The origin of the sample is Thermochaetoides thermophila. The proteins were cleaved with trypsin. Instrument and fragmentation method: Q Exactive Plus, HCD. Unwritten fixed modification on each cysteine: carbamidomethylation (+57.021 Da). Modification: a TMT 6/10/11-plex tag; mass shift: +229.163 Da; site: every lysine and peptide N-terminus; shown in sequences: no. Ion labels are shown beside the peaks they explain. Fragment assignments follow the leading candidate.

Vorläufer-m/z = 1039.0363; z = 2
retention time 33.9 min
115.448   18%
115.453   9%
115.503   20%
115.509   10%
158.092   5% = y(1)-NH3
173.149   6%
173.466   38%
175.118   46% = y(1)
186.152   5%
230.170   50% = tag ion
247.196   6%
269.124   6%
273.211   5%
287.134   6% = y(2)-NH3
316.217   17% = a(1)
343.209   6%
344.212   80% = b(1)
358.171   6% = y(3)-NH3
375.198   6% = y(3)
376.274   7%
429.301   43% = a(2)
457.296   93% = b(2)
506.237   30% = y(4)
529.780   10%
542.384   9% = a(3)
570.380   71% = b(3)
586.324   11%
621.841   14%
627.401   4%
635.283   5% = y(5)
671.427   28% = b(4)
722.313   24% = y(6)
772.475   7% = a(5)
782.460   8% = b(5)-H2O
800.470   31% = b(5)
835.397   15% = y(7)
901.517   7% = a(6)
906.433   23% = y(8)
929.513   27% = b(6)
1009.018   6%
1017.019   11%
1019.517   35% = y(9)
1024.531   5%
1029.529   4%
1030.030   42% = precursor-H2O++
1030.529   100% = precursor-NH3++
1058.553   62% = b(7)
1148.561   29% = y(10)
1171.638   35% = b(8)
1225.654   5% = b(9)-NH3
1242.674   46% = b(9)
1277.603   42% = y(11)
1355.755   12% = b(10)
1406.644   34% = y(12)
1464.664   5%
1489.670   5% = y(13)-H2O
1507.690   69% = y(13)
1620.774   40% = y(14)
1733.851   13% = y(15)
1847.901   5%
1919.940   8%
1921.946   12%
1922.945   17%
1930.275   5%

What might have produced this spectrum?
NLLTEEELAISEMAER - 0.99

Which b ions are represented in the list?
b1, b2, b3, b4, b5, b6, b7, b8, b9 and b10.

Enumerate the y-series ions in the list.
y1, y3, y4, y5, y6, y7, y8, y9, y10, y11, y12, y13, y14 and y15.

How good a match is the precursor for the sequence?
Calculated m/z: 1039.0379; error: -1.5 ppm.